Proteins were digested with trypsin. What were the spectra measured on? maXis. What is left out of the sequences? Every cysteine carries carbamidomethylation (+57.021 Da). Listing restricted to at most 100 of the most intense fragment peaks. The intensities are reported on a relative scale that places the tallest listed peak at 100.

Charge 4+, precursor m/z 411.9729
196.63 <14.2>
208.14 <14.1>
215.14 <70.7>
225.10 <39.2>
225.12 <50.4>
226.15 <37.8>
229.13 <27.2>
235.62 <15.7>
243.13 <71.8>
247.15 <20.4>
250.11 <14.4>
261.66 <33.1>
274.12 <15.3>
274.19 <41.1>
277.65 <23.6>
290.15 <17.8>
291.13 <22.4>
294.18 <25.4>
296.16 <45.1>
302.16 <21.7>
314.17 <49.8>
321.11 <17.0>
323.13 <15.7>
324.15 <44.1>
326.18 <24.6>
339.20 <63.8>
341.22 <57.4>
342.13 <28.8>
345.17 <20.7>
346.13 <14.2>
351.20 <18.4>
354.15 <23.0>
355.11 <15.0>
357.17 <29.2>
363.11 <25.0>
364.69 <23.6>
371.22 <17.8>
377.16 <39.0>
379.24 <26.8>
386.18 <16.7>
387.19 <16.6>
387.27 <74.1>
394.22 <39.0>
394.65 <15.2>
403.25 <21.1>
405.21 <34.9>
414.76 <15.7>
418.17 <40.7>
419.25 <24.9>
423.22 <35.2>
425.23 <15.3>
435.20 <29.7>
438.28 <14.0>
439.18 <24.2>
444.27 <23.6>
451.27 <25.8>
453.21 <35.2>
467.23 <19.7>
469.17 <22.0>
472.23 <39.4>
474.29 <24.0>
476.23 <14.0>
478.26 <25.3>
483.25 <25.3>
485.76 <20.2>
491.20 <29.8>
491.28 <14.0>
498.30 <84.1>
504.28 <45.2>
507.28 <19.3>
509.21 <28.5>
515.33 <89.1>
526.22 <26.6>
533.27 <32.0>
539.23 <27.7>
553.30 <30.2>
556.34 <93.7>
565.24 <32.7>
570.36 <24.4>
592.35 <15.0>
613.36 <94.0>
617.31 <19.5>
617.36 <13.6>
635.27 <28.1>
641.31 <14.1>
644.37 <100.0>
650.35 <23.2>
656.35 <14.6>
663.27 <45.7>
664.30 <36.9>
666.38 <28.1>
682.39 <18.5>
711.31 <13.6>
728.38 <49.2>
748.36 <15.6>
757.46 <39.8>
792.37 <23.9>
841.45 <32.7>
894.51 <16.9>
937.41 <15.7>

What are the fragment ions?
{"274.19": "y2", "387.27": "y3", "515.33": "y4", "644.37": "y5", "757.46": "y6", "894.51": "y7", "491.28": "y8++", "226.15": "b2", "498.30": "y4-NH3", "324.15": "b6-NH3++"}

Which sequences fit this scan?
PKPPEDSHLEQIVR (very strong)

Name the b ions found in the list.
b2.

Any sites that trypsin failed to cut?
No site was missed.

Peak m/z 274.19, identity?
The annotation at m/z 274.19 is y2, which stands for the last 2 residues (VR), charge 1+.